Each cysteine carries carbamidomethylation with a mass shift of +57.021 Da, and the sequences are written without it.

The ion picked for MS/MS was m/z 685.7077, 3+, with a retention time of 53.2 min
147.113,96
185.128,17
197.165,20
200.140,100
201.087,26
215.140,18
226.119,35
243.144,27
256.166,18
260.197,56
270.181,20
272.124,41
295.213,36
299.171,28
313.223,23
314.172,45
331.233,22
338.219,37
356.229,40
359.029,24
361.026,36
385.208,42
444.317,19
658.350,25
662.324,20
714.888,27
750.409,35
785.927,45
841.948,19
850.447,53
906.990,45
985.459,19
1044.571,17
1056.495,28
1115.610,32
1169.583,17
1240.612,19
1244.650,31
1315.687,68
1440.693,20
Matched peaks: y1+ 147.113, y2+ 260.197, y3+ 331.233, y4+ 444.317, y9+ 1044.571, y10+ 1115.610, y11+ 1244.650, y12+ 1315.687, y12++ 658.350, y13++ 714.888, y14++ 750.409, y15++ 785.927, y16++ 850.447, y17++ 906.990, b2+ 243.144, b3+ 356.229, y3-H2O+ 313.223, b2-NH3+ 226.119, b3-H2O+ 338.219, internal AI 185.128, internal EA 201.087, internal AAI 256.166, internal EAA 272.124, internal LEA 314.172, internal LEAA 385.208
Interpretation: (+43.01)-AKLEAAIAEAEERGELALK
Chance of being right: 0.99
Other possibilities: none in contention
Formula: C88H151N25O31
Monoisotopic mass: 2054.1008 Da
Mass error: +0.2 ppm
Explained intensity: 69%
Protein: Keratin, type II cytoskeletal 7 (KRT7, P08729)
Species: Homo sapiens

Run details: The specimen is from Homo sapiens. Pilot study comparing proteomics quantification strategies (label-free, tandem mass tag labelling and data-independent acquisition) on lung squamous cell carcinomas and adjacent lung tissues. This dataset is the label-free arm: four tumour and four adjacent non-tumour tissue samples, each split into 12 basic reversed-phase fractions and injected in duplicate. Sample conditions: material: lung tissue; clinical group: adjacent non-tumor lung; method: label-free LC-MS/MS, Q Exactive, basic reversed-phase fractionation; fraction: bRPLC fraction 12. Digestion: trypsin. Fragment ions were generated by HCD.